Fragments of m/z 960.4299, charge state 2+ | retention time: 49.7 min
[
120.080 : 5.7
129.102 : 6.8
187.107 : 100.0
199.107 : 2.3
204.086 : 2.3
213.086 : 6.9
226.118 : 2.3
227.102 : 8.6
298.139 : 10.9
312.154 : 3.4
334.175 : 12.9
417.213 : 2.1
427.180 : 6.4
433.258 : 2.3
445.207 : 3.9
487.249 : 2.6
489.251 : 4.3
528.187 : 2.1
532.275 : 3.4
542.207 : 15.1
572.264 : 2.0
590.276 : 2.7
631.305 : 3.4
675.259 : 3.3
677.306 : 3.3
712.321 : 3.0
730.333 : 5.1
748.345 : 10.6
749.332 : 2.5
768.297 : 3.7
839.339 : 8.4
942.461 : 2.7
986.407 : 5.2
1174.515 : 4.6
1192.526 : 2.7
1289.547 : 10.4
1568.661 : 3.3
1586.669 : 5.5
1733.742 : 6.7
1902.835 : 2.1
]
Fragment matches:
187.107,y_2
542.207,int PDVDD
334.175,y_3
298.139,int PEA
748.345,b_8
1289.547,b_13
227.102,int PE
213.086,int PD
1733.742,b_17
427.180,int PDVD
120.080,imm F
1586.669,b_16
730.333,b_8-H2O
1174.515,b_12
445.207,int PEAF
631.305,y_6
312.154,int PDV
677.306,b_7
1568.661,b_16-H2O
590.276,b_6
199.107,int PE-CO
572.264,b_6-H2O
Suggested sequence: TDKSSASAPDVDDPEAFPA (0.90)
PTMs: none
Calculated monoisotopic mass: 1918.8432 Da
Error: +1.0 ppm
Explained intensity: 79%
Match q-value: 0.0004
From protein: SERPINE1 mRNA-binding protein 1 (Serbp1, Q9CY58)
Residues: 387-405
Neutral mass: 1918.845 Da

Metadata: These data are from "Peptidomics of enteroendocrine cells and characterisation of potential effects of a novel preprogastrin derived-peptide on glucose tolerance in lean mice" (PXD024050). Organism(s): Mus musculus. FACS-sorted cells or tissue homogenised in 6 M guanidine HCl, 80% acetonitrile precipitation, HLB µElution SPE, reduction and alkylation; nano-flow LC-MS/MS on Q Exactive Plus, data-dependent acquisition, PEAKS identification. Sample preparation did not include digestion with a protease.